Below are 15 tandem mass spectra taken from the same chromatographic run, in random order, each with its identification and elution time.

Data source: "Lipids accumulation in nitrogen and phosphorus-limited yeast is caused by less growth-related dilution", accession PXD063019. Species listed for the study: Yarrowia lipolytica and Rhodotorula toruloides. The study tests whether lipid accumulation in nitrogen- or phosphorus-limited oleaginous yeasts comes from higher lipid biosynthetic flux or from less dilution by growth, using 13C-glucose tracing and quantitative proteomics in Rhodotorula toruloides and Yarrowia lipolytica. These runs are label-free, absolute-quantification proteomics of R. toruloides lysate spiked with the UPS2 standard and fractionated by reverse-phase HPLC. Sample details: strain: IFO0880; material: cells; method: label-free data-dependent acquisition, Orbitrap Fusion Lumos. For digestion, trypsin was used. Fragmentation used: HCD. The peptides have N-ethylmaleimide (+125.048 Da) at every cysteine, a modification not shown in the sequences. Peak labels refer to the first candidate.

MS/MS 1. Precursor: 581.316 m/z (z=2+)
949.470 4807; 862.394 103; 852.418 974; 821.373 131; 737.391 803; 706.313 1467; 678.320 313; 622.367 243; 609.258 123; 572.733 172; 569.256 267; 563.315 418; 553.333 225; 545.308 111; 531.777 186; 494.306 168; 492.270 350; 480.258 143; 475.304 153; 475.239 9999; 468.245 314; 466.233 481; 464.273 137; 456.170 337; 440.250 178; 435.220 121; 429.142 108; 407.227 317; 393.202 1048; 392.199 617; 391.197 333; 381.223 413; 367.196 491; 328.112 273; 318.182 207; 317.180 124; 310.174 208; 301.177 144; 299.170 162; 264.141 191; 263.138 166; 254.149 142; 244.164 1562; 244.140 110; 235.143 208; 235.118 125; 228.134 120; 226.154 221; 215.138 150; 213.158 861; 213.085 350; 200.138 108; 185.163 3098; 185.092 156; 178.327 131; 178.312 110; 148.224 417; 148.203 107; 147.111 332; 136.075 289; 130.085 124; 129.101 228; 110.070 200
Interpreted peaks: y1 (147.111), y2 (244.164), y3 (381.223), y4 (494.306), y5 (622.367), y6 (737.391), y7 (852.418), y8 (949.470), y8(2+) (475.239), y9(2+) (531.777), b2 (213.158), y1-H2O (129.101), y1-NH3 (130.085), y2-H2O (226.154), y8-H2O(2+) (466.233), b4-H2O (407.227), a2 (185.163), int PD-CO (185.092), int PD (213.085), int HP (235.118), int PDD (328.112), int PDDQ (456.170), int PDDQI (569.256), int PDDQIH (706.313), immonium H (110.070)
Proposed sequence: VIPDDQIHPK (confidence 0.99)
tR = 28.6 min

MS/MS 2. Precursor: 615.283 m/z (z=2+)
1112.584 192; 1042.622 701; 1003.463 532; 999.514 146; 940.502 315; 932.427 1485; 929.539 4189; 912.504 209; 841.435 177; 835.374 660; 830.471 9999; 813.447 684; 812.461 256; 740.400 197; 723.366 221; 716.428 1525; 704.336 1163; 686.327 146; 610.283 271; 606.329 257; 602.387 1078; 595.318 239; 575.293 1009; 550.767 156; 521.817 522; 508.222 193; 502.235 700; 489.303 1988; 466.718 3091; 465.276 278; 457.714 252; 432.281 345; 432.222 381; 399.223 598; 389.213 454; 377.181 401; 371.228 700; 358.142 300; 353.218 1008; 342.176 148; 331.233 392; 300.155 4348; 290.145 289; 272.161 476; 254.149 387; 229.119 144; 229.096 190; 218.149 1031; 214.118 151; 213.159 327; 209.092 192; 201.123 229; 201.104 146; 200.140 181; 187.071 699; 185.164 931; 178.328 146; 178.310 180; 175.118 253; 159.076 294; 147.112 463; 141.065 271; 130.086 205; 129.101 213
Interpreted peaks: y1 (175.118), y2 (290.145), y3 (389.213), y4 (575.293), y5 (704.336), y6 (835.374), y7 (932.427), y7(2+) (466.718), y8 (1003.463), y8(2+) (502.235), y9(2+) (550.767), y5-H2O (686.327), y7-H2O(2+) (457.714), b2-H2O (209.092), b4-H2O (377.181), b5-H2O (508.222), int PME (358.142)
Proposed sequence: EPAPMEWVDR (confidence 0.99)
Further peaks fit a co-eluting peptide: ADLVNNLGTIAK (2+), giving y1 (147.112), b2 (187.071), y2 (218.149), b3 (300.155), y3 (331.233), b4 (399.223), y4 (432.281), y5 (489.303), y6 (602.387), y7 (716.428), y8 (830.471), y9 (929.539), y10 (1042.622)
tR = 56.9 min

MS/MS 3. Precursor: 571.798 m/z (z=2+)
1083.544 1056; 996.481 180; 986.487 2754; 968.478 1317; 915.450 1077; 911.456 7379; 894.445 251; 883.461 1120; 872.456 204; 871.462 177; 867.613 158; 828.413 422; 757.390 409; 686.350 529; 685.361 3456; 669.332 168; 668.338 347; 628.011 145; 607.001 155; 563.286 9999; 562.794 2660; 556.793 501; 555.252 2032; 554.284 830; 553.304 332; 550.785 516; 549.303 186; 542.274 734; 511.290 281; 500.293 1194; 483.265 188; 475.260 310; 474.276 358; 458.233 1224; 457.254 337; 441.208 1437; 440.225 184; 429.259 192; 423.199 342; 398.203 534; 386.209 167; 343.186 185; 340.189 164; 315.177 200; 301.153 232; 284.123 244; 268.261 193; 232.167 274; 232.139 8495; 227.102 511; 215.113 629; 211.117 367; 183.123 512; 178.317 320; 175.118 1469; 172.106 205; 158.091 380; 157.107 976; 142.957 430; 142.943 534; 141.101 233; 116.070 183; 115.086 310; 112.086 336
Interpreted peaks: y1 (175.118), y2 (232.139), y4 (458.233), y6 (686.350), y7 (757.390), y8 (828.413), y9 (915.450), y10 (986.487), b3 (315.177), b4 (386.209), b5 (457.254), b7 (685.361), b7(2+) (343.186), b9 (911.456), b10 (968.478), y1-H2O (157.107), y1-NH3 (158.091), y2-NH3 (215.113), y4-NH3 (441.208), y5-H2O (553.304), y5-NH3 (554.284), y6-NH3 (669.332), b2-NH3 (211.117), b5-NH3 (440.225), b6-NH3 (555.252), b7-NH3 (668.338), b9-NH3 (894.445), a9 (883.461), precursor-H2O(2+) (562.794), precursor-NH3(2+) (563.286), int PE (227.102), int PEG (284.123), immonium R-NH3 (112.086)
Proposed sequence: RASAADLPEGR (confidence 0.99)
tR = 20.1 min

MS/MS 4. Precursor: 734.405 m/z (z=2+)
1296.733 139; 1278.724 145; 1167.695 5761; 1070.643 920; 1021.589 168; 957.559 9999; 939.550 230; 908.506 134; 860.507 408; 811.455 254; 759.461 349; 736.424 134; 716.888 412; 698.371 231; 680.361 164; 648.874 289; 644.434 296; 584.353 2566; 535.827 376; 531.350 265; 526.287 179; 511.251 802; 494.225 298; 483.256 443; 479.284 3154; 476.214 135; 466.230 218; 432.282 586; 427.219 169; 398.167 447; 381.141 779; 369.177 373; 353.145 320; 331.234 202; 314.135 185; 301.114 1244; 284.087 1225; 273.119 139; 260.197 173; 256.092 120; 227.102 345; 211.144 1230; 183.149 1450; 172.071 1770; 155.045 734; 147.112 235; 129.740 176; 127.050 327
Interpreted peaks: y1 (147.112), y2 (260.197), y3 (331.234), y4 (432.282), y5 (531.350), y6 (644.434), y7 (759.461), y8 (860.507), y9 (957.559), y9(2+) (479.284), y10 (1070.643), y10(2+) (535.827), y11 (1167.695), y11(2+) (584.353), y12 (1296.733), y12(2+) (648.874), b2 (172.071), b3 (301.114), b4 (398.167), b5 (511.251), y9-H2O (939.550), y12-H2O (1278.724), b2-NH3 (155.045), b3-NH3 (284.087), b4-NH3 (381.141), b5-NH3 (494.225), a3 (273.119), a5 (483.256), int PL-CO (183.149), int PL (211.144), int EP (227.102), int PTD (314.135), int LPTD (427.219), int PTDLV (526.287)
Proposed sequence: GNEPLPTDLVTALK (confidence 0.99)
tR = 76.8 min

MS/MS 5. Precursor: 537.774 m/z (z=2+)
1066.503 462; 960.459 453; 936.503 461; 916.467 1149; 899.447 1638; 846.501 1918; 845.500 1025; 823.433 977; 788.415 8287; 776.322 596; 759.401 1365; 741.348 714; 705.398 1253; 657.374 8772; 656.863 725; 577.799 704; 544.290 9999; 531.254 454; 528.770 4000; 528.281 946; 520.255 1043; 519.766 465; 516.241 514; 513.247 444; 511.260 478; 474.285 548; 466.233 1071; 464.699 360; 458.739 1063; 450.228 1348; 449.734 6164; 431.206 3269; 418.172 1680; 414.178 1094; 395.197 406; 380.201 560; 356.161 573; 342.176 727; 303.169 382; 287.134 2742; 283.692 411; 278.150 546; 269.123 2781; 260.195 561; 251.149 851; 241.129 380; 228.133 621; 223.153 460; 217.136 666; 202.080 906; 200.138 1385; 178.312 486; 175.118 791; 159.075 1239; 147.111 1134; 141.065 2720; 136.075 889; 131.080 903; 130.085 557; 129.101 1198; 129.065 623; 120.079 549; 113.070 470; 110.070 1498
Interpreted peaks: y1 (147.111), y3 (431.206), y4 (544.290), y5 (657.374), y6 (788.415), y7 (916.467), y7(2+) (458.739), b2 (159.075), b3 (287.134), b4 (418.172), b5 (531.254), y1-H2O (129.101), y1-NH3 (130.085), y3-NH3 (414.178), y7-NH3 (899.447), y7-NH3(2+) (450.228), b2-H2O (141.065), b3-H2O (269.123), b5-H2O (513.247), a2 (131.080), precursor-H2O(2+) (528.770), int LH-CO (223.153), int LH (251.149), immonium H (110.070)
Proposed sequence: GTQMILHM(+15.99)K (confidence 0.98)
tR = 48.9 min

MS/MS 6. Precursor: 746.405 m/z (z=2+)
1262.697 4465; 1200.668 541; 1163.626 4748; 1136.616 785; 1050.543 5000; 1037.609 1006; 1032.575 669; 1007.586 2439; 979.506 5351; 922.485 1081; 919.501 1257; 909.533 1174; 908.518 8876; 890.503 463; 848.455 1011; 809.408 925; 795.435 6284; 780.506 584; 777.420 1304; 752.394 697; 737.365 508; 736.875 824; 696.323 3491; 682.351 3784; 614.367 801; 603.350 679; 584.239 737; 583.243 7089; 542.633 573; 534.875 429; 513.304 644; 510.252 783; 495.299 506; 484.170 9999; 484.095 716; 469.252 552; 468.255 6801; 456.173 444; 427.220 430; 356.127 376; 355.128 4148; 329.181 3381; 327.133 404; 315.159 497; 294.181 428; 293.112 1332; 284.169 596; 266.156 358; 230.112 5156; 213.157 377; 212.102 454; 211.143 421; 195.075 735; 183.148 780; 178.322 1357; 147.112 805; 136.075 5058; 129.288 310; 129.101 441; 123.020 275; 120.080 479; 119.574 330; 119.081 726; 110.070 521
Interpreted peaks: y1 (147.112), y2 (294.181), y4 (510.252), y8 (922.485), y9 (979.506), y10 (1050.543), y11 (1163.626), y12 (1262.697), b2 (230.112), b3 (329.181), b5 (513.304), y1-H2O (129.101), b2-H2O (212.102), immonium F (120.080)
Proposed sequence: TQVLAGGLEITDFK (confidence 0.99)
tR = 75.3 min

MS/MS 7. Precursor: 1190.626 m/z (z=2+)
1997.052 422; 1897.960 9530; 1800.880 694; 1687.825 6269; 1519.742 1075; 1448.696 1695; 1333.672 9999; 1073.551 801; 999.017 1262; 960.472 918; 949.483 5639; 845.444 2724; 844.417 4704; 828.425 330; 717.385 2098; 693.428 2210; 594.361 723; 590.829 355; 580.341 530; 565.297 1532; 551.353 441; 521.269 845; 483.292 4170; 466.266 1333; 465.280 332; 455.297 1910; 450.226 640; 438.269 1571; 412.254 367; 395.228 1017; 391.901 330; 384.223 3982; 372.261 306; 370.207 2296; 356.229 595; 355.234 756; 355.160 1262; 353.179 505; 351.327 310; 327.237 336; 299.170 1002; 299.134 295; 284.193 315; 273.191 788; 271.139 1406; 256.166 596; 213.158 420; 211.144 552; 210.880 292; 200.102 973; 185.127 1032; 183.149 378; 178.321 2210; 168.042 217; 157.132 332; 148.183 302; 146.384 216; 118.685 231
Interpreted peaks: y4 (450.226), y5 (521.269), y7 (717.385), y8 (845.444), y9 (960.472), y10 (1073.551), y12 (1333.672), y13 (1448.696), y14 (1519.742), y16 (1687.825), y16(2+) (844.417), y18 (1897.960), y18(2+) (949.483), y19(2+) (999.017), b2 (185.127), b3 (256.166), b4 (384.223), b5 (483.292), b6 (580.341), b7 (693.428), y8-NH3 (828.425), b5-H2O (465.280), b5-NH3 (466.266), a2 (157.132), a4 (356.229), a5 (455.297), int PL-CO (183.149), int AQ (200.102), int PL (211.144), int AAQ (271.139), int AQV (299.170), int PAAD (355.160), int AAQV (370.207), int QVPL (438.269), int PLPAAD (565.297)
Proposed sequence: LAAQVPLPAADPYLDQPVASTSR (confidence 0.99)
tR = 74.7 min

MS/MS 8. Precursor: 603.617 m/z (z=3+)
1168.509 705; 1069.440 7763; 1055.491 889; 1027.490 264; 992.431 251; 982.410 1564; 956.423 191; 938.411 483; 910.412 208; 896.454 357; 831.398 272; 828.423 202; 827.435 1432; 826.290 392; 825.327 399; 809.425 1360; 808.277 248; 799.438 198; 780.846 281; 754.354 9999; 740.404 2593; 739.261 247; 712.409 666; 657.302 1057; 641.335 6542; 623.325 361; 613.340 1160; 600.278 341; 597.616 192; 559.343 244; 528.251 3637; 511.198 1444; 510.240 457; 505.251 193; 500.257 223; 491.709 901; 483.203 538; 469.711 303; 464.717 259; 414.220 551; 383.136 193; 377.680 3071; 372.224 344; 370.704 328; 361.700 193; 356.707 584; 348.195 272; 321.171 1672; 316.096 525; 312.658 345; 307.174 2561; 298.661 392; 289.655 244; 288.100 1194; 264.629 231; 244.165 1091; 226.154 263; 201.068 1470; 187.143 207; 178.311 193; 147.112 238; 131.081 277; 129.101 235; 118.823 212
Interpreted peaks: y1 (147.112), y2 (244.165), y4 (372.224), y5 (600.278), y6 (657.302), y7 (754.354), y7(2+) (377.680), y8 (982.410), y8(2+) (491.709), y9 (1069.440), y10 (1168.509), b4 (528.251), b4(2+) (264.629), b5 (641.335), b5(2+) (321.171), b6 (740.404), b6(2+) (370.704), b7 (827.435), b7(2+) (414.220), b8 (1055.491), y1-H2O (129.101), y2-H2O (226.154), y14-H2O(2+) (831.398), b4-H2O (510.240), b5-H2O (623.325), b5-NH3(2+) (312.658), b6-H2O(2+) (361.700), b7-H2O (809.425), a4 (500.257), a5 (613.340), a6 (712.409), a7 (799.438), a8 (1027.490), precursor-H2O(3+) (597.616), int SC-CO (288.100), int SC (316.096), int CPG (383.136), int PGCGA (511.198)
Proposed sequence: ERQNLVSCPGCGAPK (confidence 0.99)
tR = 50.5 min

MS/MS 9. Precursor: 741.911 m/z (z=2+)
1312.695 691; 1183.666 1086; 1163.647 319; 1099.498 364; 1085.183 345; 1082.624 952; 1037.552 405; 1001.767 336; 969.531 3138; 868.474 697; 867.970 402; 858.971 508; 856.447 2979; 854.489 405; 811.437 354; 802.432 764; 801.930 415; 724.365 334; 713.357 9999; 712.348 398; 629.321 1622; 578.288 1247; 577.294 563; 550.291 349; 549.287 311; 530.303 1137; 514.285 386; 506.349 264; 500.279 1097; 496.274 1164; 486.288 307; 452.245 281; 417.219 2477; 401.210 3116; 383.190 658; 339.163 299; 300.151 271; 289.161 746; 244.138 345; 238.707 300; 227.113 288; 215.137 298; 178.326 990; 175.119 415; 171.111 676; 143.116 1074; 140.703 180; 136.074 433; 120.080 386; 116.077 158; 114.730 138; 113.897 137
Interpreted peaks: y1 (175.119), y4 (500.279), y5 (629.321), y7 (856.447), y8 (969.531), y10 (1183.666), y11 (1312.695), b2 (171.111), b3 (300.151), b4 (401.210), b5 (514.285), b8 (854.489), b10 (1082.624), b4-H2O (383.190), b5-H2O (496.274), a2 (143.116), a5 (486.288), int TL (215.137)
Proposed sequence: AVETLLNIEVPER (confidence 0.99)
tR = 73.5 min

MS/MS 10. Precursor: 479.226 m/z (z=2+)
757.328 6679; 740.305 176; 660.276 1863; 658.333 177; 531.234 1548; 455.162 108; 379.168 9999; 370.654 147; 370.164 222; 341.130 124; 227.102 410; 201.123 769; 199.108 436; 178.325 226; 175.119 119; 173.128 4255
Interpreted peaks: y1 (175.119), y3 (531.234), y4 (660.276), y5 (757.328), y5(2+) (379.168), b2 (201.123), y5-NH3 (740.305), y5-H2O(2+) (370.164), y5-NH3(2+) (370.654), a2 (173.128), int PE-CO (199.108), int PE (227.102), int PEC (455.162)
Proposed sequence: SIPECQR (confidence 0.98)
tR = 31.7 min

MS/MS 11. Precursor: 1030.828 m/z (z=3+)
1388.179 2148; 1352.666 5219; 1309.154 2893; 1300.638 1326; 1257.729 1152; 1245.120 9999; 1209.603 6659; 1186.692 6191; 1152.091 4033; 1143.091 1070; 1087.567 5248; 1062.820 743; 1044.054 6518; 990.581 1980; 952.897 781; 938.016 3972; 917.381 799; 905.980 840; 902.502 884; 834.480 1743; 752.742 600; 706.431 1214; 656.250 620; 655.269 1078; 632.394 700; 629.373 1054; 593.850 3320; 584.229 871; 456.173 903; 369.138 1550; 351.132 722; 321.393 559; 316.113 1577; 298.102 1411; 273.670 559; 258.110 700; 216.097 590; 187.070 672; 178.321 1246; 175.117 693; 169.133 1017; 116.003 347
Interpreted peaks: y1 (175.117), y6 (706.431), y7 (834.480), y9 (990.581), y11 (1186.692), y11(2+) (593.850), y12 (1257.729), y12(2+) (629.373), y17(2+) (902.502), y18(2+) (938.016), y20(2+) (1044.054), y21(2+) (1087.567), y22(2+) (1152.091), y23(2+) (1209.603), y24(2+) (1245.120), y25(2+) (1309.154), y26(2+) (1352.666), y27(2+) (1388.179), b2 (187.070), b3 (316.113), b18(2+) (917.381), b19(2+) (952.897), y22-H2O(2+) (1143.091), y25-NH3(2+) (1300.638), b3-H2O (298.102), b4-H2O (369.138), b5-H2O (456.173), b6-H2O (584.229), b7-H2O (655.269), b7-NH3 (656.250), int SQ (216.097), int GEA (258.110)
Proposed sequence: EGEASQADESPDAGRDFAAPVGVQFATVLR (confidence 0.99)
tR = 77.6 min

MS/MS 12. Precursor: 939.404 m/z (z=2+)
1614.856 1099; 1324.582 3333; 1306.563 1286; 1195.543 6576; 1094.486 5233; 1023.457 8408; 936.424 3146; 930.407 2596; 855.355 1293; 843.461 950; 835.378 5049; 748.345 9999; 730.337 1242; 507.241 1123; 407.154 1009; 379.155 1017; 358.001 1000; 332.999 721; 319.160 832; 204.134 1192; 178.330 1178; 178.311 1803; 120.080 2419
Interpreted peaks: y2 (204.134), y3 (319.160), y5 (507.241), y8 (748.345), y9 (835.378), y10 (936.424), y11 (1023.457), y12 (1094.486), y13 (1195.543), y14 (1324.582), b4 (407.154), b8 (855.355), y8-H2O (730.337), y14-H2O (1306.563), precursor-H2O(2+) (930.407), immonium F (120.080)
Proposed sequence: FDSGFETASTSPGSTSDGK (confidence 0.99)
tR = 39.4 min

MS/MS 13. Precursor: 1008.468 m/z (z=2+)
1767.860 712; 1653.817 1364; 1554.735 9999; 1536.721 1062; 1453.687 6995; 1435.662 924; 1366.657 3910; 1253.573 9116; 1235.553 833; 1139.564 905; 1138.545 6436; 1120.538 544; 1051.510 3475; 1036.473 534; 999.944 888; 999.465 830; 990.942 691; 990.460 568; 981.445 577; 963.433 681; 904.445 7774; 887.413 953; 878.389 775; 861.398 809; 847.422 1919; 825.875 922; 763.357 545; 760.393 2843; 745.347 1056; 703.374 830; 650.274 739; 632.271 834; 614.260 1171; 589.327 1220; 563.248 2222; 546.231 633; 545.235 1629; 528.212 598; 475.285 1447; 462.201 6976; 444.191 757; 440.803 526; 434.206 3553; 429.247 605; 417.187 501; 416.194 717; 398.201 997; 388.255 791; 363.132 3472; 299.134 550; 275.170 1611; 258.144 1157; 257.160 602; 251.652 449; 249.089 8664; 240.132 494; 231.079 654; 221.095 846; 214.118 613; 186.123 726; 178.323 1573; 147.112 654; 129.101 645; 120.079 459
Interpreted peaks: y1 (147.112), y2 (275.170), y3 (388.255), y4 (475.285), y5 (589.327), y6 (703.374), y7 (760.393), y8 (847.422), y9 (904.445), y10 (1051.510), y11 (1138.545), y12 (1253.573), y13 (1366.657), y14 (1453.687), y15 (1554.735), y16 (1653.817), y17 (1767.860), b2 (249.089), b3 (363.132), b4 (462.201), b5 (563.248), b6 (650.274), b7 (763.357), b8 (878.389), y1-H2O (129.101), y2-H2O (257.160), y2-NH3 (258.144), y9-NH3 (887.413), y11-H2O (1120.538), y12-H2O (1235.553), y15-H2O (1536.721), b2-H2O (231.079), b3-CH4SO (299.134), b4-CH4SO (398.201), b4-H2O (444.191), b5-H2O (545.235), b6-H2O (632.271), b7-H2O (745.347), a2 (221.095), a4 (434.206), precursor-H2O(2+) (999.465), int NV-CO (186.123), int NV (214.118), immonium F (120.079)
Proposed sequence: M(+15.99)TNVTSLDSFGSGNNSLQK (confidence 0.99)
tR = 52.0 min

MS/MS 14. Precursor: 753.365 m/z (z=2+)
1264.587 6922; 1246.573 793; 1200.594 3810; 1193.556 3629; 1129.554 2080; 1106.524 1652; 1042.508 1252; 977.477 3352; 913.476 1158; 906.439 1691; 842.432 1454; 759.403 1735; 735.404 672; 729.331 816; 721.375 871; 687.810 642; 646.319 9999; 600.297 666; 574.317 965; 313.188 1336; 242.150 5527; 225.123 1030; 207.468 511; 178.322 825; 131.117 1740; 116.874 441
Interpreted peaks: y6 (646.319), y7 (759.403), y8 (906.439), y9 (977.477), y10 (1106.524), y11 (1193.556), y12 (1264.587), b2 (242.150), b3 (313.188), b6 (600.297), y9-CH4SO (913.476), y11-CH4SO (1129.554), y12-CH4SO (1200.594), y12-H2O (1246.573), b2-NH3 (225.123), b7-H2O (729.331), precursor-CH4SO(2+) (721.375)
Proposed sequence: LQASEAM(+15.99)LPGSTER (confidence 0.99)
tR = 37.6 min

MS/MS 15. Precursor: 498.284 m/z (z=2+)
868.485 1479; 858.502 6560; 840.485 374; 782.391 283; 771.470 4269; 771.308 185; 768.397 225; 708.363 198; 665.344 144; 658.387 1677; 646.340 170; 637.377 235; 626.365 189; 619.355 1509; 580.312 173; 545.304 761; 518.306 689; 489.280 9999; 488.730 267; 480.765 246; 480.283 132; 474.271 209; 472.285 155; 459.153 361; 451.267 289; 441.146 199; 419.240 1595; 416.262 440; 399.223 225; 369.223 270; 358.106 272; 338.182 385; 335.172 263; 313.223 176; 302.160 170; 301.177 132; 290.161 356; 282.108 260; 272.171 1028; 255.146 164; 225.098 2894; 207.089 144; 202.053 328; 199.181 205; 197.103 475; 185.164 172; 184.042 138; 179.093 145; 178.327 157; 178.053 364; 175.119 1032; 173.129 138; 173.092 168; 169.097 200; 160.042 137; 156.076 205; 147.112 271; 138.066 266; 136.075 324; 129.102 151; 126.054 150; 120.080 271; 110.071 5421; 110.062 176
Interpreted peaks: y1 (175.119), y3 (416.262), y4 (545.304), y5 (658.387), y6 (771.470), y7 (858.502), b2 (225.098), b3 (338.182), b4 (451.267), b5 (580.312), b6 (708.363), y7-H2O (840.485), b2-H2O (207.089), a2 (197.103), precursor-H2O(2+) (489.280), immonium H (110.071)
Proposed sequence: HSLLEQLR (confidence 0.99)
tR = 44.4 min